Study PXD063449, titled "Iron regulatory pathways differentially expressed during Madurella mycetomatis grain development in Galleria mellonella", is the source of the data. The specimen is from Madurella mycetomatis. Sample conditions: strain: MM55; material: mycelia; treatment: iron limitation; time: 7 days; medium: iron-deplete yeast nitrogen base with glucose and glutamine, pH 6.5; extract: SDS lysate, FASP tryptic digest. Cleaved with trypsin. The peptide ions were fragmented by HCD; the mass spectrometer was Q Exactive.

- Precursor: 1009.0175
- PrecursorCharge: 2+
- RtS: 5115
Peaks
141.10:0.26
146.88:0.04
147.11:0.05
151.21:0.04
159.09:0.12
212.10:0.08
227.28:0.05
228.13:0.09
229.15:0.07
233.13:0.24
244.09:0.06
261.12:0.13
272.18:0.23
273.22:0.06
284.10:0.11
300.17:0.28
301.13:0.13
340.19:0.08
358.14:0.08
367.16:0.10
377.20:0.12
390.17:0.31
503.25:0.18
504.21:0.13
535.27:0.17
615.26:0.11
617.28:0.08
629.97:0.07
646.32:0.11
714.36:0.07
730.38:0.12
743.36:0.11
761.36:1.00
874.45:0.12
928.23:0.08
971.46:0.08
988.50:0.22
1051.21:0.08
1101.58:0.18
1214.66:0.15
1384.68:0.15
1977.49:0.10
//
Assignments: {"y1 +K": 147.11, "y3 +TE": 377.20, "y5 +SA": 535.27, "y7 +PE": 761.36, "y8 +L": 874.45, "y9 +N": 988.50, "y10 +L": 1101.58, "y11 +I": 1214.66, "b2 +LW": 300.17, "y7-H2O": 743.36, "y9-NH3": 971.46, "a2": 272.18, "NP internal": 212.10, "LN internal": 228.13, "PY-CO internal": 233.13, "PY internal": 261.12, "WN internal": 301.13, "LPE internal": 340.19, "PYE internal": 390.17, "PYEI internal": 503.25, "NPYE internal": 504.21, "PESATE internal": 615.26, "PYEILN internal": 730.38, "W immonium": 159.09}
Candidate: LWNPYEILNLPESATEK - very strong, 99%
PTMs: none; Monoisotopic mass: 2016.0204 Da; Bonds covered: 9 of 16; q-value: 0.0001; Protein: Translocation protein sec63 (MMYC01_206587, A0A175W0K5); Neutral mass: 2016.020 Da; Order not shown by the fragments: L1-W2, N3-E6, P11-E12, S13-A14, T15-E16